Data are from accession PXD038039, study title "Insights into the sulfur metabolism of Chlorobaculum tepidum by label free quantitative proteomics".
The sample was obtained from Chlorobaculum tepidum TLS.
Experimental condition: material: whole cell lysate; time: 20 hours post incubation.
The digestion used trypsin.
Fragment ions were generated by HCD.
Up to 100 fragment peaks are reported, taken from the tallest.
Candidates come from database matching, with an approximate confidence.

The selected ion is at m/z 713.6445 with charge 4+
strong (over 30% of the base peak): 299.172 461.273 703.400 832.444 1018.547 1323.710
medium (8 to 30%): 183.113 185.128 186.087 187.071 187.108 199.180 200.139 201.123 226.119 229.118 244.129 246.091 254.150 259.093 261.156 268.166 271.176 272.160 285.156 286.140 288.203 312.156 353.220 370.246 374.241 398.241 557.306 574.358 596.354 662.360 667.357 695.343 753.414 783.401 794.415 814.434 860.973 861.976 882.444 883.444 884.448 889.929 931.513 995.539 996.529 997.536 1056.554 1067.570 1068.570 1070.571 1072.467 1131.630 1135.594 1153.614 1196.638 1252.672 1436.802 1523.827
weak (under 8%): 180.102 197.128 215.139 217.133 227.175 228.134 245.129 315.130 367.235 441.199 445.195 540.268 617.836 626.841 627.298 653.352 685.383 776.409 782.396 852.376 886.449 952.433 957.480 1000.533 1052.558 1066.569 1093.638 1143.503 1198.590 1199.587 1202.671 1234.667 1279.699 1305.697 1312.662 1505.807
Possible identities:
1) LGQVPAVVYHKGEATVAISVEEISLNK	0.90
Modifications: none; Formula: C128H211N33O40; Monoisotopic mass: 2850.5491 Da; Matched intensity: 43%; Cleavages seen: 12 of 26; From protein: Large ribosomal subunit protein bL25 (rplY, Q8KCQ1); Location: 24-50; Species: Chlorobaculum tepidum; Observed mass: 2850.549 Da; Order not fixed by the main ion series: L1-Q3, P5-V16, N26-K27
Explained peaks:
* 299.17 = b3
* 832.44 = y7
* 1018.55 = y9
* 461.27 = y4
* 703.40 = y6
* 931.51 = y8
* 398.24 = b4
* 574.36 = y5
* 261.16 = y2
* 268.17 = internal-VPA
* 370.25 = a4
* 1131.63 = y10
* 374.24 = y3
* 814.43 = y7-H2O
* 254.15 = internal-ATV-H2O
* 244.13 = y2-NH3
* 285.16 = internal-GQV
* 667.36 = internal-PAVVYH
* 272.16 = internal-ATV
* 271.18 = a3
* 860.97 = b17++
* 367.24 = internal-VPAV
* 685.38 = y6-H2O
* 1202.67 = y11
* 1000.53 = y9-H2O
* 445.20 = internal-SVEE
* 1066.57 = b21-NH3++